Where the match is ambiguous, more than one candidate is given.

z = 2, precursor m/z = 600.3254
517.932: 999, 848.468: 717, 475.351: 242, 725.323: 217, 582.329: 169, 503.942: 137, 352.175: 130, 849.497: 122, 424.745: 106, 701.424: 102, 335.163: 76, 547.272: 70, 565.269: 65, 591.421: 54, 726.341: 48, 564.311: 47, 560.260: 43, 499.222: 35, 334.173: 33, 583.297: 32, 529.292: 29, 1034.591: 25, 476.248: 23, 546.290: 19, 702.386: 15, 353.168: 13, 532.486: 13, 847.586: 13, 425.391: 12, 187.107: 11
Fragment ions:
y2 +WF: 352.175
y3 +F: 499.222
y5 +PE: 725.323
b4: 701.424
b5 +F: 848.468
b6 +W: 1034.591
int PEFW: 560.260
Ranking: {"(tmtpro)-GIPEFWF": "98%"}
PTMs: a TMTpro tag on the N-terminus
Formula: C55[13C]7H83N9[15N]2O13
Calculated monoisotopic mass: 1198.6347 Da
Mass error: +1.3 ppm
Intensity explained: 35%
Protein: Nucleosome assembly protein 1-like 4 (Nap1l4, Q5U2Z3)
Organism: Rattus norvegicus
Peptide ends: one end was not made by the enzyme

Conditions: The sample was sourced from Rattus norvegicus. Recorded for this sample: strain: Sprague Dawley; material: supraoptic nucleus (neuronal cell bodies); group: treatments mixed within TMT plex: control and 48 h water deprivation; fraction: 13. Protein digestion was performed with trypsin. MS2 spectra: CID, acquired on Orbitrap Fusion Lumos.